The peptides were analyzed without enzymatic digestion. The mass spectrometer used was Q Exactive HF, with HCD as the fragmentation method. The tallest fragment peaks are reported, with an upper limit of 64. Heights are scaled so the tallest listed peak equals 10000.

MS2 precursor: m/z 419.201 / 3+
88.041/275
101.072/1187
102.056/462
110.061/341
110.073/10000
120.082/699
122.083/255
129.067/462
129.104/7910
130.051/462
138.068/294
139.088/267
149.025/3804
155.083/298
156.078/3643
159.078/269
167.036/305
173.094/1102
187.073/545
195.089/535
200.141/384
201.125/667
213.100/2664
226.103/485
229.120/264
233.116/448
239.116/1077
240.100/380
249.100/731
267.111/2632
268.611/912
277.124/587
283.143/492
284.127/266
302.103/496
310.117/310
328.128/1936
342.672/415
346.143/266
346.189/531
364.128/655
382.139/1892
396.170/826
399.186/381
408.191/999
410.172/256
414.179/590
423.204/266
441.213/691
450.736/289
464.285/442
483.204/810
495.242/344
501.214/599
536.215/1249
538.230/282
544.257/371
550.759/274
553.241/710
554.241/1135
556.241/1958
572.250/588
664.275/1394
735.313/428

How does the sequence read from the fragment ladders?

The neutral mass calculated from the precursor m/z 419.201 and charge 3+ is 1254.581 Da.

y series | from C-terminus | start H2O + H+ (19.018):
y1 156.078: +137.060 = H
y2 213.100: +57.022 = G
y3 328.128: +115.028 = D
y4 441.213: +113.085 = L/I
y5 556.241: +115.028 = D
Intact peptide (MH+) less the final y ion: 699.35 = a gap (residues unknown)

Reading the b ions from the N-terminus, with a proton (1.007) as the start:
b2 267.111: +266.104 = a gap (could be E + H, in either order)
b3 414.179: +147.068 = F
b4 501.214: +87.035 = S
b5 572.250: +71.036 = A

The complement of y 556.241 lies 128.10 from b 572.250: K

These singly charged ions give only part of the sequence: [gap 266.104]FSAKDLDGH. Leu and Ile weigh the same, so both are written L.

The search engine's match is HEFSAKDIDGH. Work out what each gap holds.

Gap 266.104 -> HE (266.102)
Its calculated mass is 1254.563 Da, and the precursor gives 1254.581.

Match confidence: firm
Labelled peaks:
88.041 → imm D
102.056 → imm E
110.073 → imm H
120.082 → imm F
138.068 → y1-H2O
156.078 → y1
159.078 → internal-SA
195.089 → y2-H2O
200.141 → internal-AK
201.125 → internal-DI-CO
213.100 → y2
229.120 → internal-DI
239.116 → a2
249.100 → b2-H2O
267.111 → b2
277.124 → internal-EF
310.117 → y3-H2O
328.128 → y3
342.672 → y6 2+
396.170 → b3-H2O
399.186 → b7-H2O 2+
408.191 → b7 2+
414.179 → b3
423.204 → y4-H2O
441.213 → y4
483.204 → b4-H2O
495.242 → y9 2+
501.214 → b4
538.230 → y5-H2O
544.257 → a5
550.759 → b10 2+
554.241 → b5-H2O
556.241 → y5
572.250 → b5